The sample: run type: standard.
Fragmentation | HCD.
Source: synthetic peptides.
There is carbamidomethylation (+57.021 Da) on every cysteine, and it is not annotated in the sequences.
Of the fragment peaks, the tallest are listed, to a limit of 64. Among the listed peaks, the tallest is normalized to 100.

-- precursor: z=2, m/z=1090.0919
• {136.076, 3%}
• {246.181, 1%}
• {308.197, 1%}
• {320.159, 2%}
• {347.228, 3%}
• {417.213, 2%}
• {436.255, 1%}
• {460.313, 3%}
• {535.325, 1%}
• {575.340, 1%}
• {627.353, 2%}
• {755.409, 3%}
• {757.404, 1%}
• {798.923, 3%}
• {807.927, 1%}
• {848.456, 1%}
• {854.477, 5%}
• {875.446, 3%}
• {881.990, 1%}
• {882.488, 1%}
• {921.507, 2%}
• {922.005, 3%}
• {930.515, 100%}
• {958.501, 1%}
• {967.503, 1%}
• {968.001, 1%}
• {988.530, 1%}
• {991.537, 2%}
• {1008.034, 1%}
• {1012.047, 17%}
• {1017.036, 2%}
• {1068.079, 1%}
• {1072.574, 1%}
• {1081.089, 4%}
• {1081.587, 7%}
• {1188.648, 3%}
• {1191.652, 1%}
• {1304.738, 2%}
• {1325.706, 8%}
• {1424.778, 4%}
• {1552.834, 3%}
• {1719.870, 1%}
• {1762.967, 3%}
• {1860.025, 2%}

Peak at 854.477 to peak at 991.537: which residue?
gap=137.060; residue=histidine (H); residue mass=137.059

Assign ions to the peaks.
{"y2 +VK": 246.181, "y3 +T": 347.228, "y4 +L": 460.313, "y5 +D": 575.340, "y8 +GNE": 875.446, "y9 +L": 988.530, "y11 +VT": 1188.648, "y12 +H": 1325.706, "y13 +V": 1424.778, "y14 +Q": 1552.834, "y16 +PI": 1762.967, "y16^2": 881.990, "y17 +P": 1860.025, "y17^2": 930.515, "y18^2 +Y": 1012.047, "b3 +GVY": 320.159, "b4 +P": 417.213, "b6 +PI": 627.353, "b7 +Q": 755.409, "b8 +V": 854.477, "b9 +H": 991.537, "b11 +VT": 1191.652, "b12 +L": 1304.738, "b16": 1719.870, "b18^2 +LT": 967.503, "b19^2 +V": 1017.036, "y17-H2O^2": 921.507, "y17-NH3^2": 922.005, "b18-H2O^2": 958.501, "b19-H2O^2": 1008.034, "precursor-H2O^2": 1081.089, "precursor-NH3^2": 1081.587, "internal PPI": 308.197, "internal PPIQ": 436.255, "internal PPIQV": 535.325, "imm Y": 136.076, "y16^2 13C": 882.488, "b18^2 13C": 968.001}

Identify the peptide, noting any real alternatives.
GVYPPIQVHVTLGNEDLTVK
Probability correct: 0.99
Other contenders: n/a

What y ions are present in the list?
y2, y3, y4, y5, y8, y9, y11, y12, y13, y14, y16, y17 and y18.

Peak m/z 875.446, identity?
m/z 875.446 is assigned as y8, that is, the last 8 residues (GNEDLTVK), charge 1+.

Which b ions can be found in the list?
b3, b4, b6, b7, b8, b9, b11, b12, b16, b18 and b19.

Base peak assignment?
It is y17^2 at m/z 930.515: the last 17 residues (PPIQVHVTLGNEDLTVK), charge 2+.